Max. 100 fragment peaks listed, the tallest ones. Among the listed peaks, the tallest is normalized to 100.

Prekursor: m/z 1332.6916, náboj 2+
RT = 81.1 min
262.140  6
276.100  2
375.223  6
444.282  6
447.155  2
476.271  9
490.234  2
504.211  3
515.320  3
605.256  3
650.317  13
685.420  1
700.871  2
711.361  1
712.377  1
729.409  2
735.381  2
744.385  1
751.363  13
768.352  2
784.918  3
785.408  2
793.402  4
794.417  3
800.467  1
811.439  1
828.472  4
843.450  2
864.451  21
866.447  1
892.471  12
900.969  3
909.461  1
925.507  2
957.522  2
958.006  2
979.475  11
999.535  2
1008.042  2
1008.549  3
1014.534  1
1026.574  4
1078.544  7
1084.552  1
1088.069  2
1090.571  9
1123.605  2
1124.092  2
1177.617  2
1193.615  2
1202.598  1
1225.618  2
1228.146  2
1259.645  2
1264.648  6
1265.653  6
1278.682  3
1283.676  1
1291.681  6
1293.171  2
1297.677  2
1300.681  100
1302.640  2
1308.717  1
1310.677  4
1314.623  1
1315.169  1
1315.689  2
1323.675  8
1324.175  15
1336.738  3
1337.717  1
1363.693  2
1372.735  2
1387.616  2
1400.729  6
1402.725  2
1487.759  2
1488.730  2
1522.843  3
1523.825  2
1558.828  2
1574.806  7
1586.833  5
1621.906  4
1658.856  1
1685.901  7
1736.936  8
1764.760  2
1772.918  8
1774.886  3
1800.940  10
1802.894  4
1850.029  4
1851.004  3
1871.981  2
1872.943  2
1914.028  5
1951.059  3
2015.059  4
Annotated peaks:
y2 +DK	262.140
y3 +L	375.223
y4 +T	476.271
y5 +C[Propionamide]	650.317
y6 +T	751.363
y7 +L	864.451
y8 +D	979.475
y9 +V	1078.544
y10 +V	1177.617
y11 +S	1264.648
y12 +V	1363.693
y14 +PN	1574.806
y16 +PT	1772.918
y17 +V	1871.981
y18^2 +R	1014.534
y19^2 +F	1088.069
y20^2 +A	1123.605
y22^2 +GM[Oxidation]	1225.618
b5	490.234
b7 +FR	793.402
b8 +V	892.471
b10 +PT	1090.571
b13 +PNV	1400.729
b13^2	700.871
b14 +S	1487.759
b14^2	744.385
b15 +V	1586.833
b16 +V	1685.901
b16^2	843.450
b17 +D	1800.940
b17^2	900.969
b18 +L	1914.028
b18^2	957.522
b19 +T	2015.059
b19^2	1008.042
b23^2	1259.645
b7-CH4SO	729.409
b8-CH4SO	828.472
b10-CH4SO	1026.574
b13-CH4SO	1336.738
b14-H2O^2	735.381
b15-CH4SO	1522.843
b15-H2O^2	784.918
b15-NH3^2	785.408
b16-CH4SO	1621.906
b17-CH4SO	1736.936
b19-CH4SO	1951.059
b19-NH3^2	999.535
b22-NH3^2	1193.615
a13	1372.735
precursor-H2O^2	1323.675
precursor-NH3^2	1324.175
internal-TC[Propionamide]	276.100
internal-DLTC[Propionamide]	504.211
b19^2 isotope	1008.549
y11 isotope	1265.653
Plausible peptides:
1) LTGM[Oxidation]AFRVPTPNVSVVDLTC[Propionamide]TLDK (fairly confident)
Mods: oxidation on M4 and propionamide on C20; Theoretical neutral mass: 2663.3663 Da; Intensity explained: 59%; Bonds covered: 19 of 23; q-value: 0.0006; Protein match: Glyceraldehyde-3-phosphate dehydrogenase (GAP, D7FSU9); Location: 270-293; Taxon: Ectocarpus siliculosus; Neutral mass: 2663.369 Da; Residues the ladder does not order: L1-T2, G3-M4, P9-T10, P11-N12

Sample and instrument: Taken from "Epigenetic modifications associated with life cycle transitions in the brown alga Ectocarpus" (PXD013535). Taxonomy: Ectocarpus siliculosus. Recorded for this sample: strain: Ec32; material: histones from isolated nuclei; extract: acid-extracted histones, SDS-PAGE gel band, protease digest. The proteins were cleaved with trypsin. Fragmentation: HCD; instrument: Q Exactive HF-X.